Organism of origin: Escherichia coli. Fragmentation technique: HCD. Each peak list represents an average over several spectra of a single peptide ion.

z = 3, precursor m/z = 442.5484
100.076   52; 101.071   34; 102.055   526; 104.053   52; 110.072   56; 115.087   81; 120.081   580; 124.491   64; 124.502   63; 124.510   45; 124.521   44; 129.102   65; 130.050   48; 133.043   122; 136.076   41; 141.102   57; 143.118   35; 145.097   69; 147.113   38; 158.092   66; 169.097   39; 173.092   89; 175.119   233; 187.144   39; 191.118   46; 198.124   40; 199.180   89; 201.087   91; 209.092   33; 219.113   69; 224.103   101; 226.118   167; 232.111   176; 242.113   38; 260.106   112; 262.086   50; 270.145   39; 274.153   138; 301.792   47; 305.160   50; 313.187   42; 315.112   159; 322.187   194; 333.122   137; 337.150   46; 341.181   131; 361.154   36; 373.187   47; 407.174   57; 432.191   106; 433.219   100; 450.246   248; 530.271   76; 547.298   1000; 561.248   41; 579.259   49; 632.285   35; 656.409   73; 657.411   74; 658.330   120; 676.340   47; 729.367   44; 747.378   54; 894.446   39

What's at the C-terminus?
R = arginine.

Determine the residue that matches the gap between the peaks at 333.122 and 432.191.
The spacing comes out at 99.069. That corresponds to valine (V), residue mass 99.068.

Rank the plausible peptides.
ATC(+57.02)VFAEPQFR [0.99]

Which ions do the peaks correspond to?
Q immonium (101.071) | E immonium (102.055) | F immonium (120.081) | C(cam) immonium (133.043) | a2 (145.097) | y1-NH3 (158.092) | b2 (173.092) | y1 (175.119) | internal-FA-CO (191.118) | internal-PQ-CO (198.124) | internal-AE (201.087) | internal-FA (219.113) | internal-PQ (226.118) | internal-C(+57.02)V-CO (232.111) | internal-C(+57.02)V (260.106) | internal-TC(+57.02) (262.086) | y4++ (274.153) | y2-NH3 (305.160) | b3-H2O (315.112) | y2 (322.187) | b3 (333.122) | internal-TC(+57.02)V (361.154) | internal-PQF (373.187) | internal-C(+57.02)VF (407.174) | b4 (432.191) | y3-NH3 (433.219) | y3 (450.246) | y4-NH3 (530.271) | y4 (547.298) | b5-H2O (561.248) | b5 (579.259) | b6-H2O (632.285) | y5-H2O (658.330) | y5 (676.340) | y6-H2O (729.367) | y6 (747.378) | y7 (894.446)

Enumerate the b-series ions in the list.
b2, b3, b4 and b5.

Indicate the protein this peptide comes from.
High-affinity zinc uptake system protein ZnuA (znuA, P39172), residues 250 to 260.